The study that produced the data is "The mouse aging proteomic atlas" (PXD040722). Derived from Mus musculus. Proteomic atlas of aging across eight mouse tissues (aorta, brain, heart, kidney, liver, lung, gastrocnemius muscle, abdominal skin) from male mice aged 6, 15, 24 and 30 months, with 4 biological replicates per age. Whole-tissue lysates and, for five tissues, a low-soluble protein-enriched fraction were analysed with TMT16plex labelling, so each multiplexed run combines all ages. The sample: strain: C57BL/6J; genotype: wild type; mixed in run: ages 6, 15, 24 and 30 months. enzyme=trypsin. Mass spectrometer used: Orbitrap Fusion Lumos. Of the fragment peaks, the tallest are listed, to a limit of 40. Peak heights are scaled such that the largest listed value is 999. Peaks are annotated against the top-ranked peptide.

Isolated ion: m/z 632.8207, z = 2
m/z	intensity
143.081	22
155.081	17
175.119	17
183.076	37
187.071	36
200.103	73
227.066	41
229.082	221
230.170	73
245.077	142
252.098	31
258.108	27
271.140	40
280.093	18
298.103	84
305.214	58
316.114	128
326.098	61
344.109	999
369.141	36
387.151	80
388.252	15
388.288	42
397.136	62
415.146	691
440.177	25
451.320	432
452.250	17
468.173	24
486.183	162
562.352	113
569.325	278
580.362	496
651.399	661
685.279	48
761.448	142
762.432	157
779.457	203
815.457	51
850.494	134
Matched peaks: y1+ 451.320 | y2+ 580.362 | y3+ 651.399 | y4+ 779.457 | y5+ 850.494 | b2+ 229.082 | b3+ 344.109 | b4+ 415.146 | b5+ 486.183 | b7+ 685.279 | y2-H2O+ 562.352 | y4-H2O+ 761.448 | y4-NH3+ 762.432 | b3-H2O+ 326.098 | b4-H2O+ 397.136 | b5-H2O+ 468.173 | a3+ 316.114 | a4+ 387.151 | internal-AA 143.081 | internal-DA 187.071 | internal-AQ 200.103 | internal-ED-H2O 227.066 | internal-ED 245.077 | internal-DAA 258.108 | internal-AAQ 271.140 | tag ion 305.214
Suggested sequence: (+42.01)-GEDAAQAEK(+304.21) (99%)
Calculated monoisotopic mass: 1263.6268 Da; Precursor error: +0.1 ppm; Intensity explained: 88%; Cleavages seen: 7 of 8; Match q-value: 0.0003; Source protein: Caveolae-associated protein 2 (Cavin2, Q63918); Species: Mus musculus